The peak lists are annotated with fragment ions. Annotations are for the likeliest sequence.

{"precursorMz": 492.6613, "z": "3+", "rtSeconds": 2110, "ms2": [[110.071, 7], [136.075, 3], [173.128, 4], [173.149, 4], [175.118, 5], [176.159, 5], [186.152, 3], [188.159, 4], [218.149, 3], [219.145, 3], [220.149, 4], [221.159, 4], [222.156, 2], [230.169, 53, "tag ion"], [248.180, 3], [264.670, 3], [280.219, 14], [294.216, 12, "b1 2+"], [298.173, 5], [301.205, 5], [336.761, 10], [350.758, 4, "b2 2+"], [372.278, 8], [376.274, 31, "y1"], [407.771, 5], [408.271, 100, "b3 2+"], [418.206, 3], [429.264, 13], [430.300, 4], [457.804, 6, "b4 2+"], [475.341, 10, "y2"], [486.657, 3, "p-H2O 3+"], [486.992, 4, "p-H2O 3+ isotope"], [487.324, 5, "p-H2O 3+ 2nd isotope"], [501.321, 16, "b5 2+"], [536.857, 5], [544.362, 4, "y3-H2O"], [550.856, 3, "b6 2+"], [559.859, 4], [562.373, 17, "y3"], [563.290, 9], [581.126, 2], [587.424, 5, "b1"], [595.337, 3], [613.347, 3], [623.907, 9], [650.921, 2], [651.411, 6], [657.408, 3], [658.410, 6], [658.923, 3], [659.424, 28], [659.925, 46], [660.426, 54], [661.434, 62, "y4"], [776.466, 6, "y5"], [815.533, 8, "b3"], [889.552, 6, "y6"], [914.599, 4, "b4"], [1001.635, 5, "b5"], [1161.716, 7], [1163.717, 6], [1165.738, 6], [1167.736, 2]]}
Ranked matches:
  (tmt)-K(tmt)LDVSVK(tmt): 0.99
Elemental formula: C59[13C]12H125N12[15N]3O17
Calculated mass: 1474.9691 Da
Matched intensity: 52%
Bond coverage: 6 of 6
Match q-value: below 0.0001
From protein: Extended synaptotagmin-1 (Esyt1, Q3U7R1)
Protein positions: 1042-1048

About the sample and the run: Sampled organism(s): Mus musculus. Streptavidin pull-down of p110δ-AviTag or control from lysates; in-gel trypsin digestion; TMT10plex labelling; high-pH reversed-phase fractionation; nLC-MS/MS on Q Exactive Plus with HCD. The sample: material: CD4+ T cell blasts; extract: streptavidin affinity purification; mixed: p110δ-AviTag vs control pull-down, unstimulated vs TCR-stimulated. Peptides were produced with trypsin as the protease. Data were collected with HCD fragmentation on Q Exactive Plus.